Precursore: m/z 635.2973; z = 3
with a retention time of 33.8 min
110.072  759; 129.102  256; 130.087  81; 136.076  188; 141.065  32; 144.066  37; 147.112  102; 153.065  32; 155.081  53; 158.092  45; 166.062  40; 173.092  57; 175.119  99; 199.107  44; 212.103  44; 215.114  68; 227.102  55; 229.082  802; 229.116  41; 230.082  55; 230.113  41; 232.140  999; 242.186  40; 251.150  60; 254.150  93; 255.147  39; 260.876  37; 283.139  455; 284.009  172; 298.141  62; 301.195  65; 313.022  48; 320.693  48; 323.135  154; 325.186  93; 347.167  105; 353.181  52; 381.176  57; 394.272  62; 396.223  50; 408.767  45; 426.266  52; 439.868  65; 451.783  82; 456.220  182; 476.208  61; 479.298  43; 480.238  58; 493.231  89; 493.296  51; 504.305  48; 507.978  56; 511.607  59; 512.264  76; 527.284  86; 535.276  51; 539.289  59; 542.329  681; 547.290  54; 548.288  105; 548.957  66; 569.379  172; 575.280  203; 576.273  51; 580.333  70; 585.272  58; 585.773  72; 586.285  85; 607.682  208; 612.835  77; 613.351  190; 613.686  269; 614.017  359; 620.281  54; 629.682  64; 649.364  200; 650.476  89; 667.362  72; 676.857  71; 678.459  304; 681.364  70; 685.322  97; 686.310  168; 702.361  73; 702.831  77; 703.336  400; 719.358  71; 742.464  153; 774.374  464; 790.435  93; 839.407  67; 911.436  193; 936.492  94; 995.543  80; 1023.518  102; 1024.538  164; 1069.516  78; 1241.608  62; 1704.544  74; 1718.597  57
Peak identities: H immonium = 110.07, Y immonium = 136.08, a1 = 144.07, y1-NH3 = 158.09, y1 = 175.12, internal GAT-H2O = 212.10, y2-NH3 = 215.11, b2 = 229.08, internal GAT = 230.11, y2 = 232.14, y3 = 347.17, y8(2+) = 456.22, y4 = 476.21, y5 = 575.28, y11(2+) = 585.77, y6-H2O = 685.32, y6-NH3 = 686.31, y13(2+) = 702.83, y6 = 703.34, y7 = 774.37, y8 = 911.44, y10 = 1069.52
Call: (+42.01)-EGATVYATGTHAQVEDGR [very strong, 99%]
PTMs: acetylation on the N-terminus
Precursor error: -0.4 ppm
Explained intensity: 40%
Source protein: Pyrroline-5-carboxylate reductase 1, mitochondrial (PYCR1, P32322)
Species: Homo sapiens
Neutral mass: 1902.870 Da

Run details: Source species: Homo sapiens. The digesting enzyme was trypsin. For these spectra the fragmentation method was HCD.